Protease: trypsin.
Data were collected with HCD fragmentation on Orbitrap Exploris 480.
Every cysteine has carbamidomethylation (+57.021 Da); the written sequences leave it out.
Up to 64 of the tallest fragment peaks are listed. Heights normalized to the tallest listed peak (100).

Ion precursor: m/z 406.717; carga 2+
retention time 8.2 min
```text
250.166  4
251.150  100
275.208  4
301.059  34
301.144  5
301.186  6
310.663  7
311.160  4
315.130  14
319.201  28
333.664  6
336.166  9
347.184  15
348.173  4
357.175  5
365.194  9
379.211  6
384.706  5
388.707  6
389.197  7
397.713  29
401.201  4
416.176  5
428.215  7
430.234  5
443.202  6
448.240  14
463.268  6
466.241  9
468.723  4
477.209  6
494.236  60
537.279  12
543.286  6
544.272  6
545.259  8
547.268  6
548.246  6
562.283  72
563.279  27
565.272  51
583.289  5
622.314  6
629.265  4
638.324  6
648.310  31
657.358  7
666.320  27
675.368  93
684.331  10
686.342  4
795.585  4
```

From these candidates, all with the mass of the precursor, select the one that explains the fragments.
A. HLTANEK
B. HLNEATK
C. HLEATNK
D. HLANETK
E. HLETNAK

(B)
Ion matches (b and y): 6 for A, 10 for B, 5 for C, 6 for D and 5 for E.

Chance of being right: 99%
Marked peaks: 251.150 b2 | 301.186 y3-H2O | 315.130 NEA internal | 319.201 y3 | 333.664 b6++ | 347.184 b3-H2O | 357.175 LNE internal | 365.194 b3 | 397.713 precursor-H2O++ | 416.176 NEAT internal | 428.215 LNEA internal | 430.234 y4-H2O | 448.240 y4 | 466.241 a4 | 477.209 b4-NH3 | 494.236 b4 | 537.279 a5 | 544.272 y5-H2O | 545.259 y5-NH3 | 547.268 b5-H2O | 548.246 b5-NH3 | 562.283 y5 | 565.272 b5 | 638.324 a6 | 648.310 b6-H2O | 657.358 y6-H2O | 666.320 b6 | 675.368 y6